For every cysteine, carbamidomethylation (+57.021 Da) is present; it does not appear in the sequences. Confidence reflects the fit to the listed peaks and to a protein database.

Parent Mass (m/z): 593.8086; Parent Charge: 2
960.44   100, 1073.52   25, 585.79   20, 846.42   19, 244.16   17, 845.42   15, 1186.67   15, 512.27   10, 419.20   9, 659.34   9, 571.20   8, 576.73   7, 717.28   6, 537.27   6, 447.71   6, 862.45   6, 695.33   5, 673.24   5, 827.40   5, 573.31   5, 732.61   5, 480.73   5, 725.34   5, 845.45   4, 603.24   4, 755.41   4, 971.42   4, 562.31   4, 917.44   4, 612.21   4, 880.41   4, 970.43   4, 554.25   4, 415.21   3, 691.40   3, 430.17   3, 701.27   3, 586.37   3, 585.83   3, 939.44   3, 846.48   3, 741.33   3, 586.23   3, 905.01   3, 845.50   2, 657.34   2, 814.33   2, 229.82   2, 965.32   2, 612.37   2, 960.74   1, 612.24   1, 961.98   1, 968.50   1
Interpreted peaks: 244.16 -> y2; 659.34 -> y6; 845.42 -> y7; 960.44 -> y8; 480.73 -> y8²⁺; 1073.52 -> y9; 537.27 -> y9²⁺; 827.40 -> y7-H2O; 430.17 -> internal WEN
Candidates, best first: {"IIDWENTAPK": 0.65, "ILDWENTAPK": 0.30}
I/L variants: identical fragment masses.
Measured neutral mass: 1185.603 Da

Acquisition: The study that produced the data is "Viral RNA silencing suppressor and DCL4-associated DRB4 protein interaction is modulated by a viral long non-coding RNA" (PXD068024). Taxon: Nicotiana benthamiana. Recorded for this sample: material: leaf; treatment: TurboID-EYFP-p14 (bait); extract: streptavidin enrichment of biotinylated proteins; dose: 200 µM biotin; time: 40 h post-infiltration plus 6 h biotin; method: timsTOF Pro 2, DDA. The enzyme used for digestion was trypsin.